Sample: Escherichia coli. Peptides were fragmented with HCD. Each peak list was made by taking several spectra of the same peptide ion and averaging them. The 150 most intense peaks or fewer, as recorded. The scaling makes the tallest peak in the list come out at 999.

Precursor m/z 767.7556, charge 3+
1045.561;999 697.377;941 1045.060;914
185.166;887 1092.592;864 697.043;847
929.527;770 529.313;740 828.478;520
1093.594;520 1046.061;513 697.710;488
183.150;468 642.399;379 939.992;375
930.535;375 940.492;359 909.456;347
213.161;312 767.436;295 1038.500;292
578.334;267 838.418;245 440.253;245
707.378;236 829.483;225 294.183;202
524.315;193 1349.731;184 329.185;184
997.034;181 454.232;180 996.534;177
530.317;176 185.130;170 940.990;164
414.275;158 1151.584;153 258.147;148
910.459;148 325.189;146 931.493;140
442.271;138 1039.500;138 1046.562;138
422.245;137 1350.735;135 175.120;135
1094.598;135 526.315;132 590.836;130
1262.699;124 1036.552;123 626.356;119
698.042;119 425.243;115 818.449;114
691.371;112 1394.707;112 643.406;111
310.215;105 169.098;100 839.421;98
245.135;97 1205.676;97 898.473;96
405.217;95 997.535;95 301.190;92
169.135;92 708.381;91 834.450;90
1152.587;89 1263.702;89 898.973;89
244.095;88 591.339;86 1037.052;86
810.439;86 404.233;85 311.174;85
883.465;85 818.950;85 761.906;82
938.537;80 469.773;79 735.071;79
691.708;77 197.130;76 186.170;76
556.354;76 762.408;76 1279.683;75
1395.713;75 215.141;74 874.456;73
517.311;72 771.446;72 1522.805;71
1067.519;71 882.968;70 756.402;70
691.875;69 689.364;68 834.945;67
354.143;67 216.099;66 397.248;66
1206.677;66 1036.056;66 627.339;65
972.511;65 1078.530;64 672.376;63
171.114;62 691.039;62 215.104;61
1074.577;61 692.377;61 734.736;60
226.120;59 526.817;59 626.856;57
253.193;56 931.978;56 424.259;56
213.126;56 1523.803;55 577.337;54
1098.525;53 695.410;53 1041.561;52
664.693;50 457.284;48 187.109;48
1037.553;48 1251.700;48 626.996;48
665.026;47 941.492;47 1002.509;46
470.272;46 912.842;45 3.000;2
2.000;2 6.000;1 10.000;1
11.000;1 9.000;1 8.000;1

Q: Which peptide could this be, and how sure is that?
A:
1. VLPLNELKDKLEAMEGVQFK (99%)

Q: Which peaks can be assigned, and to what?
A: 185.166 [a2] | 186.170 [a2 13C] | 213.161 [b2] | 216.099 [internal NE-CO] | 244.095 [internal NE] | 294.183 [y2] | 310.215 [b3] | 325.189 [internal PLN] | 404.233 [y3-H2O] | 405.217 [y3-NH3] | 422.245 [y3] | 442.271 [internal KLEA] | 454.232 [internal PLNE] | 470.272 [internal LNEL] | 578.334 [y5] | 664.693 [y17+++] | 665.026 [y17+++ 13C] | 689.364 [y6-H2O] | 695.410 [internal PLNELK] | 697.043 [y18+++] | 697.377 [y18+++ 13C] | 697.710 [y18+++ 13C2] | 698.042 [y18+++ 13C3] | 707.378 [y6] | 708.381 [y6 13C] | 734.736 [y19+++] | 735.071 [y19+++ 13C] | 761.906 [y13++] | 762.408 [y13++ 13C] | 818.449 [y14++] | 818.950 [y14++ 13C] | 838.418 [y7] | 839.421 [y7 13C] | 874.456 [y15-NH3++] | 882.968 [y15++] | 883.465 [y15++ 13C] | 909.456 [y8] | 910.459 [y8 13C] | 939.992 [y16++] | 940.492 [y16++ 13C] | 940.990 [y16++ 13C2] | 941.492 [y16++ 13C3] | 996.534 [y17++] | 997.034 [y17++ 13C] | 997.535 [y17++ 13C2] | 1036.056 [y18-H2O++] | 1036.552 [y18-NH3++] | 1037.052 [y18-NH3++ 13C] | 1037.553 [y18-NH3++ 13C2] | 1038.500 [y9] | 1039.500 [y9 13C] | 1045.060 [y18++] | 1045.561 [y18++ 13C] | 1046.061 [y18++ 13C2] | 1046.562 [y18++ 13C3] | 1092.592 [y19-H2O++] | 1151.584 [y10] | 1152.587 [y10 13C] | 1279.683 [y11] | 1394.707 [y12] | 1395.713 [y12 13C] | 1522.805 [y13] | 1523.803 [y13 13C]